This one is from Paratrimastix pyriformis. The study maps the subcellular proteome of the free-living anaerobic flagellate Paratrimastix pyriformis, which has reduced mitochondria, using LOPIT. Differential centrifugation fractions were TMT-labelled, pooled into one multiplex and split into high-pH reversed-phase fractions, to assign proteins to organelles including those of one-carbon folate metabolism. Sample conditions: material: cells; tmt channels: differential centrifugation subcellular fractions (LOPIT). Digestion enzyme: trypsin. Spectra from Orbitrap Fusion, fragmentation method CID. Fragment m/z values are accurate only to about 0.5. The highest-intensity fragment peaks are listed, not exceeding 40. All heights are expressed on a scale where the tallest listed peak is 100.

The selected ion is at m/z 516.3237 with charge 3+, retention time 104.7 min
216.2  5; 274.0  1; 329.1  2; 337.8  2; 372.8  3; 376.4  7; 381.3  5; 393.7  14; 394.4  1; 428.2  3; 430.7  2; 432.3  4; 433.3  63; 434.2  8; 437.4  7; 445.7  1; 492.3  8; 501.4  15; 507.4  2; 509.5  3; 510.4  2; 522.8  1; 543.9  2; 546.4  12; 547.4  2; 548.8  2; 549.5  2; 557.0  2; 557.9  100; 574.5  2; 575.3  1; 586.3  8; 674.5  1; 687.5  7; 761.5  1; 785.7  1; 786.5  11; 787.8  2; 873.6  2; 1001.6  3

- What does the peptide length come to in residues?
  Length: 11 residues.

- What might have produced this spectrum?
  #1 [TMT6plex]-LSSGLVSQLGK[TMT6plex] (secure)

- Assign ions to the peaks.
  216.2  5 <n/a>; 274.0  1 <n/a>; 329.1  2 <n/a>; 337.8  2 <y4++>; 372.8  3 <n/a>; 376.4  7 <y1>; 381.3  5 <y5++>; 393.7  14 <b6++>; 394.4  1 <n/a>; 428.2  3 <b7-H2O++>; 430.7  2 <n/a>; 432.3  4 <n/a>; 433.3  63 <y2>; 434.2  8 <y2 isotope>; 437.4  7 <b7++>; 445.7  1 <n/a>; 492.3  8 <b8-H2O++>; 501.4  15 <b8++>; 507.4  2 <n/a>; 509.5  3 <n/a>; 510.4  2 <n/a>; 522.8  1 <n/a>; 543.9  2 <n/a>; 546.4  12 <y3>; 547.4  2 <y3 isotope>; 548.8  2 <n/a>; 549.5  2 <n/a>; 557.0  2 <n/a>; 557.9  100 <b9++>; 574.5  2 <n/a>; 575.3  1 <n/a>; 586.3  8 <b10++>; 674.5  1 <n/a>; 687.5  7 <b5>; 761.5  1 <y5>; 785.7  1 <n/a>; 786.5  11 <b6>; 787.8  2 <n/a>; 873.6  2 <b7>; 1001.6  3 <b8>

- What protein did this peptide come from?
  DNA polymerase phi (PAPYR_5822, A0ABQ8UJM9), residues 401 to 411.